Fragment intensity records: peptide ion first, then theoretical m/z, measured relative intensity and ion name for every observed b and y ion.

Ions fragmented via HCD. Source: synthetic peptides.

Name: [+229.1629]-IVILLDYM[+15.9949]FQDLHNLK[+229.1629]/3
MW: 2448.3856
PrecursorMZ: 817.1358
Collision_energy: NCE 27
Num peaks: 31
343.2543 43 b1
370.7345 66 y4++
376.2757 62 y1
427.2765 48 y5++
442.3227 18 b2
484.7899 26 y6++
489.3598 28 y2
548.8193 17 y7++
555.4067 31 b3
603.4027 100 y3
622.3535 22 y8++
668.4908 27 b4
695.8712 13 y9++
740.4617 74 y4
777.4028 67 y10++
781.5749 30 b5
834.9163 16 y11++
853.5457 24 y5
891.4583 20 y12++
896.6018 68 b6
924.0024 46 b13++
948.0004 21 y13++
968.5726 29 y6
981.0238 31 b14++
1004.5424 8 y14++
1037.5659 18 b15++
1054.0765 19 y15++
1059.6652 18 b7
1096.6312 12 y7
1206.7006 22 b8
1243.6996 18 y8

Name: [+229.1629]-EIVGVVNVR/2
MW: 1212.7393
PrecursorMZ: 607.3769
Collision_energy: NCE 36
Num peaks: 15
175.1190 72 y1
274.1874 6 y2
359.2128 62 b1
388.2303 6 y3
472.2969 39 b2
487.2987 8 y4
571.3653 29 b3
586.3671 8 y5
628.3867 80 b4
643.3886 33 y6
727.4551 100 b5
742.4570 52 y7
826.5236 47 b6
855.5411 67 y8
940.5665 48 b7

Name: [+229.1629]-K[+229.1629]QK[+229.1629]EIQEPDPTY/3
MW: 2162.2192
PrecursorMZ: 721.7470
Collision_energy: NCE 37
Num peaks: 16
182.0812 15 y1
283.1288 23 y2
294.2177 2 b1++
358.2470 4 b2++
380.1816 24 y3
536.8759 7 b3++
592.2613 3 y5
601.3972 54 b4++
657.9393 29 b5++
715.4867 6 b2
786.4899 56 b7++
835.0162 7 b8++
892.5297 100 b9++
991.5799 2 b11++
1201.7871 2 b4
1314.8712 2 b5

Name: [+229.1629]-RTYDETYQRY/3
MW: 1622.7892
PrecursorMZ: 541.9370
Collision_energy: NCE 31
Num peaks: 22
182.0812 9 y1
193.6393 3 b1++
244.1631 4 b2++
315.1557 2 y4++
325.6948 2 b3++
338.1823 4 y2
365.6796 1 y5++
383.2083 100 b4++
447.7296 18 b5++
466.2408 14 y3
498.2534 16 b6++
579.7851 19 b7++
629.3042 18 y4
643.8144 16 b8++
730.3519 19 y5
765.4092 1 b4
859.3945 31 y6
974.4214 4 y7
995.4995 2 b6
1137.4847 2 y8
1158.5629 1 b7
1238.5323 2 y9

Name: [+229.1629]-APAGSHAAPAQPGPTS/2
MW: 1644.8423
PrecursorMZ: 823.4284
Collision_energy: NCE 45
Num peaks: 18
106.0499 2 y1
207.0975 19 y2
301.2073 71 b1
304.1503 69 y3
361.1718 29 y4
398.2601 7 b2
446.7455 33 b8++
458.2245 45 y5
469.2972 18 b3
495.2719 2 b9++
526.3187 31 b4
530.7905 2 b10++
613.3507 100 b5
720.3833 1 b14++
750.4096 61 b6
821.4467 44 b7
892.4838 19 b8
1060.5737 2 b10

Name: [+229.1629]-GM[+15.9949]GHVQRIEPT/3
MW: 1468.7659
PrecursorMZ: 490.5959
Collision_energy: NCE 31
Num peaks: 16
120.0655 5 y1
217.1183 95 y2
314.6573 51 b4++
364.1916 7 b5++
421.7402 3 y7++
428.2209 3 b6++
434.2271 3 b2
490.2696 20 y8++
506.2714 14 b7++
518.7803 2 y9++
562.8134 8 b8++
615.3461 7 y5
627.3347 100 b9++
727.3759 2 b5
743.4046 32 y6
842.4730 29 y7

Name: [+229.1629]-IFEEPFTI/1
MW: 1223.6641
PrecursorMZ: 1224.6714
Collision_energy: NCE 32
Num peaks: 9
233.1496 6 y2
343.2543 75 b1
380.2180 2 y3
477.2708 9 y4
490.3227 39 b2
619.3653 73 b3
748.4079 100 b4
845.4606 11 b5
992.5291 5 b6

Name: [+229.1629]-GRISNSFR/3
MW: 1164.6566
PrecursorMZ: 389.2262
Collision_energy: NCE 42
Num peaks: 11
175.1190 100 y1
222.1500 27 b2++
287.1917 21 b1
322.1874 10 y2
379.2296 23 b5++
409.2194 24 y3
422.7455 7 b6++
443.2928 4 b2
523.2623 20 y4
610.2944 39 y5
723.3784 14 y6

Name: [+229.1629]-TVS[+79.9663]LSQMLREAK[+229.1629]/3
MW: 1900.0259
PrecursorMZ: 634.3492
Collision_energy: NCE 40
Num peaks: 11
331.2179 75 b1
366.7319 9 y4++
376.2757 100 y1
423.2740 18 y5++
430.2863 35 b2
447.3128 84 y2
488.7942 16 y6++
552.8235 15 y7++
576.3555 80 y3
652.8815 49 y9++
845.5406 12 y5

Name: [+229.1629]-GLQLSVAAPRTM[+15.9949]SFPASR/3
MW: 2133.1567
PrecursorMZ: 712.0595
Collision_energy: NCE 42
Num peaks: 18
175.1190 100 y1
215.6241 1 y4++
262.1510 11 y2
287.1917 46 b1
333.1881 4 y3
400.2757 50 b2
430.2408 38 y4
528.3343 95 b3
577.3093 26 y5
611.8771 9 b10++
641.4184 42 b4
662.4009 3 b11++
664.3413 22 y6
728.4504 64 b5
827.5188 24 b6
852.9689 1 b14++
898.5559 32 b7
969.5930 26 b8

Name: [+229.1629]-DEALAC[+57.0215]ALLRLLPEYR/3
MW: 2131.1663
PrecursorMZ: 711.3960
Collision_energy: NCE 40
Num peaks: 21
175.1190 44 y1
282.6425 1 y4++
338.1823 100 y2
339.1845 32 y5++
345.1971 16 b1
467.2249 1 y3
474.2397 13 b2
545.2769 21 b3
564.2776 13 y4
658.3609 17 b4
671.8712 6 b10++
677.3617 5 y5
728.4132 4 b11++
729.3980 17 b5
784.9552 3 b12++
790.4457 6 y6
889.4287 4 b6
894.4955 1 y15++
898.0029 3 b14++
960.4658 5 b7
1073.5498 2 b8

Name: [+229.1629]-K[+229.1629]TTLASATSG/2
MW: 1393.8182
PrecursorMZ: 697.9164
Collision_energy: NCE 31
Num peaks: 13
163.0713 5 y2
264.1190 8 y3
487.3260 28 b5++
530.8420 54 b6++
566.3605 79 b7++
587.4281 5 b1
616.8843 100 b8++
660.4004 39 b9++
789.5234 3 b3
902.6075 6 b4
973.6447 11 b5
1060.6766 7 b6
1131.7137 8 b7